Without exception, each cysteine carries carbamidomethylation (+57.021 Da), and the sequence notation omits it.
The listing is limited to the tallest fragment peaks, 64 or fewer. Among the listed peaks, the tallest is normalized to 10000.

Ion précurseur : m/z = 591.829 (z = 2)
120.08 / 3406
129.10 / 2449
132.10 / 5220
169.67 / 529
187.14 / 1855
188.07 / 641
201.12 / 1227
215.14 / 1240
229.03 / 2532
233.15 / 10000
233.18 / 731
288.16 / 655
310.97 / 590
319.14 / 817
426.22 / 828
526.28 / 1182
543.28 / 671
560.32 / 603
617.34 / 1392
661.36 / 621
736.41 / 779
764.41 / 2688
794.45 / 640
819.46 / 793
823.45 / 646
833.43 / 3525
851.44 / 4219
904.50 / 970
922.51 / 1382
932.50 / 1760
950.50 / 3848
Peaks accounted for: 120.08 = imm(F), 132.10 = y1, 201.12 = VT internal, 215.14 = y2-H2O, 233.15 = y2, 319.14 = FNG internal, 426.22 = b8 2+, 526.28 = b10 2+, 543.28 = b5-NH3, 560.32 = b5, 617.34 = b6, 764.41 = b7, 823.45 = a8, 833.43 = b8-H2O, 851.44 = b8, 922.51 = a9, 932.50 = b9-H2O, 950.50 = b9
Peptide: KGIFNGFSVTL
Probability correct: 99%
Alternative assignments: -
Modified residues: none
Formula: C56H87N13O15
Theoretical neutral mass: 1181.6445 Da
Backbone bonds with an ion: 6 of 10
Protein match: Solute carrier family 25 member 3 (SLC25A3, Q00325)
Observed mass: 1181.643 Da
Residues whose order the peaks leave open: K1-N5

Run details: The biological source of the sample is Homo sapiens. Experimental condition: material: frontal cortex; clinical group: Alzheimer's disease. The proteins had been digested by Lys-N. Run on Orbitrap Eclipse, fragmented with HCD.